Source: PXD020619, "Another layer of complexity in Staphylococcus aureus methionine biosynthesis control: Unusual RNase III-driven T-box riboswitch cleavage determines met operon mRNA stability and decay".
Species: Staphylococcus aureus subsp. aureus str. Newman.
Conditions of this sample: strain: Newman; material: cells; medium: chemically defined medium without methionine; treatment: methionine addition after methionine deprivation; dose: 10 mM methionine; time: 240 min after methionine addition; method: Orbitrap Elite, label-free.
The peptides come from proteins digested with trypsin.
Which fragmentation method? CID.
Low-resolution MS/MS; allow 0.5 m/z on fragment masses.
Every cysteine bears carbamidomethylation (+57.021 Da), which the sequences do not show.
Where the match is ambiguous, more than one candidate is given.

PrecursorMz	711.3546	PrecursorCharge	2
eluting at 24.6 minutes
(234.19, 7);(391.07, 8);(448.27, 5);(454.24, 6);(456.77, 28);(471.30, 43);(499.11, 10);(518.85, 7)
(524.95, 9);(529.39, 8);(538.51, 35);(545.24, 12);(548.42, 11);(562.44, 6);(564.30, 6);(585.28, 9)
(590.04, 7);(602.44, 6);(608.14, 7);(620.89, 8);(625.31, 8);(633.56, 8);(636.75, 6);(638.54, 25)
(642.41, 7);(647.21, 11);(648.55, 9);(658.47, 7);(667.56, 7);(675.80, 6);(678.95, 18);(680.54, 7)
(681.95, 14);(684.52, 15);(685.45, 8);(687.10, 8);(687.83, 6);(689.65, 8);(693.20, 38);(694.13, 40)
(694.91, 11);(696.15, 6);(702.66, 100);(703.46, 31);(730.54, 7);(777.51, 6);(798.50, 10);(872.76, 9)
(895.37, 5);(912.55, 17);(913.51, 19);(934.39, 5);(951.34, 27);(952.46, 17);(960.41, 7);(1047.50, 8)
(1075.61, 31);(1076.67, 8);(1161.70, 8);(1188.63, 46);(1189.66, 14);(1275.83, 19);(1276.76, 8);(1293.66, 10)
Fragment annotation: 234.19 y2 | 633.56 y11 2+ | 471.30 b4 | 585.28 b5 | 684.52 b6 | 798.50 b7 | 912.55 b8 | 1075.61 b9 | 538.51 b9 2+ | 1188.63 b10 | 1275.83 b11 | 638.54 b11 2+ | 524.95 y9-H2O 2+ | 454.24 b4-NH3 | 667.56 b6-NH3 | 895.37 b8-NH3 | 702.66 p-H2O 2+ | 685.45 b6 isotope | 1076.67 b9 isotope | 1189.66 b10 isotope | 1276.76 b11 isotope
Possible sequences:
- RQADNVNNYLSK | highly likely, 90%
PTMs: none
Mass error: -7.9 ppm
Species: Staphylococcus aureus
Observed mass: 1420.695 Da